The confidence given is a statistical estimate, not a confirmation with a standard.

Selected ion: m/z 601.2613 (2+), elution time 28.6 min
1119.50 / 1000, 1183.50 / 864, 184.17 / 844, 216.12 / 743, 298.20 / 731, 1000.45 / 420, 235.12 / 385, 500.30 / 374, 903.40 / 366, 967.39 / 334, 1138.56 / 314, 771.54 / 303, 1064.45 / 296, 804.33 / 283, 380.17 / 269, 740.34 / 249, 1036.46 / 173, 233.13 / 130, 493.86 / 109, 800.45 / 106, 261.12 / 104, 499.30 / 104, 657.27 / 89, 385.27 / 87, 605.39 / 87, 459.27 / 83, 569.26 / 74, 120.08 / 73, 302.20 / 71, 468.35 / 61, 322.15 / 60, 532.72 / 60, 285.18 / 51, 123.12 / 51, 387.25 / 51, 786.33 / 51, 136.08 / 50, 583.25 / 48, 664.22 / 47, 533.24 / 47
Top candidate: HPYFYGDRM[Oxidation]
Certainty: 99%
Not ruled out: -
Matched intensity: 33%
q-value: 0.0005
Source protein: WD repeat- and FYVE domain-containing protein 4 (WDFY4, Q6ZS81)
Protein positions: 2777-2785
Taxon: Homo sapiens
Order taken from the database: Y5-D7
Peaks accounted for: y(2) = 322.15, y(5) = 657.27, y(6) = 804.33, y(7) = 967.39, y(8) = 1064.45, y(8)²⁺ = 532.72, b(2) = 235.12, b(8) = 1036.46, y(6)-CH4SO = 740.34, y(6)-H2O = 786.33, y(7)-CH4SO = 903.40, y(8)-CH4SO = 1000.45, b(3)-H2O = 380.17, imm F = 120.08, imm Y = 136.08

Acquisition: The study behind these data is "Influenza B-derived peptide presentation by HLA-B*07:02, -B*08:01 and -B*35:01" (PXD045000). Sample from Homo sapiens. Recorded for this sample: strain: C1R.B*35:01; material: B-lymphoblastoid cells; genotype: transfected with HLA-B*35:01; treatment: uninfected; extract: HLA class I peptides immunopurified with W6/32 antibody; fraction: pool 7. Sample preparation did not include digestion with a protease. The instrument used was Q Exactive.